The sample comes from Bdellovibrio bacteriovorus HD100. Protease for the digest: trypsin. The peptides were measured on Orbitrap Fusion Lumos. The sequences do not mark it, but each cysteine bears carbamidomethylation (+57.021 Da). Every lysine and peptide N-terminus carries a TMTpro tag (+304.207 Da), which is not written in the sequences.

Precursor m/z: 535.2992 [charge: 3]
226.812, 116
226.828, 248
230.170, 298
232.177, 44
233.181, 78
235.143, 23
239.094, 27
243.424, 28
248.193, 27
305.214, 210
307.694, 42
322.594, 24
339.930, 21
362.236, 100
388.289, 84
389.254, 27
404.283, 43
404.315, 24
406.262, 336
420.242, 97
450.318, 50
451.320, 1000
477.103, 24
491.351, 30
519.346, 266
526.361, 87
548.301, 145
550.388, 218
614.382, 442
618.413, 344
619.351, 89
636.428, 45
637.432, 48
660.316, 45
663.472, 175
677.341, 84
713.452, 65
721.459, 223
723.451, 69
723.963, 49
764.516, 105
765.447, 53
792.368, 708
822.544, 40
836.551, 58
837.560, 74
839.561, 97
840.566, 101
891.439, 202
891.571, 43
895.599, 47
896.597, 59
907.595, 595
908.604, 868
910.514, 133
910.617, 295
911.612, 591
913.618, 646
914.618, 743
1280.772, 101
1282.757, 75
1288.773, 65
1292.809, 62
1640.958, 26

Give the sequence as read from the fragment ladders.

Precursor (3+) at m/z 535.2992: neutral mass 1602.876 Da.

y-ion ladder, read starting at the C-terminus, from H2O plus a proton (19.018):
y1 451.320: +432.302 = K(+304.21)
y2 614.382: +163.062 = Y
y3 713.452: +99.070 = V
From the end of the y ladder to the whole peptide (MH+): 890.43 = a stretch of undetermined residues

b series read N-terminus first; origin at a proton (1.007):
b1 420.242: +419.235 = D with the terminal +304.21
b2 548.301: +128.059 = Q
b3 677.341: +129.040 = E
b4 792.368: +115.027 = D
b5 891.439: +99.071 = V
Remaining mass between the last b ion and MH+ - H2O: 694.43 = a stretch of undetermined residues

The peptide assignment is DQEDVVYK, for which the calculated mass is 1602.875 Da.

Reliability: 0.99
Annotation: y1 +K at 451.320 | y2 +Y at 614.382 | y2++ at 307.694 | y3 +V at 713.452 | b1 +D at 420.242 | b2 +Q at 548.301 | b3 +E at 677.341 | b4 +D at 792.368 | b5 +V at 891.439 | y5-NH3 at 910.514 | b3-NH3 at 660.316 | tag ion at 305.214